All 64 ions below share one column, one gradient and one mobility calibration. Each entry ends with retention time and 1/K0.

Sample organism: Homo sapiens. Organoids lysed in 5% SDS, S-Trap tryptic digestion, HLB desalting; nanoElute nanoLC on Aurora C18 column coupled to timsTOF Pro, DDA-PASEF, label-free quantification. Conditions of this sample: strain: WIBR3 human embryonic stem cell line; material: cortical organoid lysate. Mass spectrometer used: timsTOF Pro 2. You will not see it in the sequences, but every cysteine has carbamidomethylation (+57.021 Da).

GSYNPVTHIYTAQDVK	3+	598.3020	37.9	0.837
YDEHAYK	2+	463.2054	2.9	0.776
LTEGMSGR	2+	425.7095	7.9	0.742
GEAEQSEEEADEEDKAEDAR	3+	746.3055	15.9	0.869
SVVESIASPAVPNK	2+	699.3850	39.9	0.945
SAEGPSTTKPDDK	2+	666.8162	3.4	0.904
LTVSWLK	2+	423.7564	48.1	0.735
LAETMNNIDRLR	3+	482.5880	33.5	0.741
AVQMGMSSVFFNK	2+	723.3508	57.4	0.962
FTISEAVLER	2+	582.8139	52.7	0.851
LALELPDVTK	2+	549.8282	58.0	0.862
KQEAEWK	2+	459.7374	2.1	0.761
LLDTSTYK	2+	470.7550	21.7	0.781
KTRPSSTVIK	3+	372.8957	3.5	0.697
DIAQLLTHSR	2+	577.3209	43.8	0.883
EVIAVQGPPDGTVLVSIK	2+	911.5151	63.8	1.087
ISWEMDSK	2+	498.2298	33.6	0.773
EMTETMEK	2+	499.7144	9.7	0.798
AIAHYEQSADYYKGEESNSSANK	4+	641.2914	21.9	0.871
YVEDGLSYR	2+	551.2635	25.8	0.836
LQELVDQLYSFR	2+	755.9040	66.1	0.997
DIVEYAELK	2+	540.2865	48.0	0.847
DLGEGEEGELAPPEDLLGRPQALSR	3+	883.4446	63.8	0.946
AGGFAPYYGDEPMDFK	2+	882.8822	58.1	1.042
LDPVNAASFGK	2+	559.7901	38.7	0.835
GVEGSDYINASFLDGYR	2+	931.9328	61.3	1.050
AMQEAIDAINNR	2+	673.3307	35.8	0.923
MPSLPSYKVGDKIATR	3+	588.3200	41.4	0.825
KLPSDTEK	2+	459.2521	1.9	0.777
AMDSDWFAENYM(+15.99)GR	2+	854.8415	53.6	1.000
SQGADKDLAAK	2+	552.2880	2.0	0.836
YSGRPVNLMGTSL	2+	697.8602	50.9	0.934
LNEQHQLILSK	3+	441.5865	22.2	0.710
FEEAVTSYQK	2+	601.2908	23.7	0.870
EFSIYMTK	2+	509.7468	43.0	0.831
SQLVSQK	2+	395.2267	3.9	0.731
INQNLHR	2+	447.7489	3.5	0.778
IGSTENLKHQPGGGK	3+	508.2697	4.1	0.767
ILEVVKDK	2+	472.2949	17.5	0.807
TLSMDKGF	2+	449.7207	32.6	0.765
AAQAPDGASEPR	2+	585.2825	8.5	0.857
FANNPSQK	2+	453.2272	3.6	0.759
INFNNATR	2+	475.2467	16.2	0.784
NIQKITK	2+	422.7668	3.6	0.764
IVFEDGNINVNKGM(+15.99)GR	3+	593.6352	35.1	0.825
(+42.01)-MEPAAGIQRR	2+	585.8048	25.7	0.886
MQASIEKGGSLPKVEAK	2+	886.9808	26.2	1.092
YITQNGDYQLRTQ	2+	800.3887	32.2	0.983
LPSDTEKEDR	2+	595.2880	4.1	0.889
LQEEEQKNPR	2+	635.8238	3.5	0.923
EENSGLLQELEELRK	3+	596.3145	60.9	0.813
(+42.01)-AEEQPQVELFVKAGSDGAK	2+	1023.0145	56.9	1.163
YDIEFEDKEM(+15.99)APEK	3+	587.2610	34.5	0.789
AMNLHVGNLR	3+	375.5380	28.9	0.712
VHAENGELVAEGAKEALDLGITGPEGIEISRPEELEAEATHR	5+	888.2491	87.4	1.070
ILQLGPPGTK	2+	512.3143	37.0	0.808
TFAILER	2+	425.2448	40.4	0.756
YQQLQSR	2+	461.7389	6.4	0.789
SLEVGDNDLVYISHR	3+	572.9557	49.6	0.811
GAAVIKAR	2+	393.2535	3.8	0.750
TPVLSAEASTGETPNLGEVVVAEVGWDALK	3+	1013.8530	93.2	1.020
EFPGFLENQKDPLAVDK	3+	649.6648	59.2	0.823
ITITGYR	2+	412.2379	25.1	0.728
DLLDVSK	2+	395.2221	34.3	0.717